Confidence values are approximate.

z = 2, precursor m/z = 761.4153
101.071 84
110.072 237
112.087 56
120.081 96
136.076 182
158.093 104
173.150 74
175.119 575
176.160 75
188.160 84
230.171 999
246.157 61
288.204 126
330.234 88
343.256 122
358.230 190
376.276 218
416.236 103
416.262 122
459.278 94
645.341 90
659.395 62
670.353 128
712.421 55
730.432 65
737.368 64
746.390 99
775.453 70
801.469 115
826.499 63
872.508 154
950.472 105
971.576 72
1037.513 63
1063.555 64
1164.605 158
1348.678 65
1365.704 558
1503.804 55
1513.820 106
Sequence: [TMT6plex]-QTLSAAAVFNDR
Assignment confidence: 0.99
Chemical formula: C63[13C]4H109N18[15N]O21; Calculated monoisotopic mass: 1520.8150 Da; Precursor error: +0.7 ppm; Cleavages seen: 9 of 11
Fragment ions:
| m/z | ion |
|---|---|
| 230.171 | intact tag |
| 175.119 | y1 |
| 358.230 | b1 |
| 1164.605 | y11 |
| 872.508 | b7 |
| 801.469 | b6 |
| 950.472 | y9 |
| 158.093 | y1-NH3 |
| 120.081 | imm F |
| 459.278 | b2 |
| 330.234 | a1 |
| 101.071 | imm Q |
| 971.576 | b8 |
| 730.432 | b5 |
| 1063.555 | y10 |
| 659.395 | b4 |
| 112.087 | imm R-NH3 |
| 712.421 | b5-H2O |

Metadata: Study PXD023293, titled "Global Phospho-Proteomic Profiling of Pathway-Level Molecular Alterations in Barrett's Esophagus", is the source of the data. The sample was taken from Homo sapiens. The digesting enzyme was trypsin. Mass spectrometer used: Q Exactive HF-X. Where isotope peaks gave a fragment's charge, it was converted to its singly charged m/z.